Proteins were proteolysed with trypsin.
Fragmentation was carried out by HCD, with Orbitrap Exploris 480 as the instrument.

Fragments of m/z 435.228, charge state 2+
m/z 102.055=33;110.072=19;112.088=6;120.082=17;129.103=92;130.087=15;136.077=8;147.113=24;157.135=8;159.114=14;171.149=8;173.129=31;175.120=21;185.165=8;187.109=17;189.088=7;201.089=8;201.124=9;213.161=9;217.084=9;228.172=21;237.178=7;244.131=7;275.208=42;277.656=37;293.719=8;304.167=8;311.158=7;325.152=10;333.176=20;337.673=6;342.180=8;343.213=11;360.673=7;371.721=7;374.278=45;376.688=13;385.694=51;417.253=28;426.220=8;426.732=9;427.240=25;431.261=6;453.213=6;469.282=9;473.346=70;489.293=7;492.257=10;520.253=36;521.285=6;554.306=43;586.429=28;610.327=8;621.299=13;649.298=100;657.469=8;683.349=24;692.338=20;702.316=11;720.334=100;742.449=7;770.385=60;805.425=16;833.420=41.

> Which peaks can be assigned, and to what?
175.120 y_1, 304.167 y_2, 417.253 y_3, 554.306 y_4, 277.656 y_4 2+, 683.349 y_5, 342.180 y_5 2+, 770.385 y_6, 385.694 y_6 2+, 187.109 b_2, 453.213 b_4, 333.176 y_5-H2O 2+, 376.688 y_6-H2O 2+, 159.114 a_2, 426.220 prec-H2O 2+, 102.055 imm(E), 110.072 imm(H), 112.088 imm(R-NH3)

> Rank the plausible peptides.
VSEHLER [99%]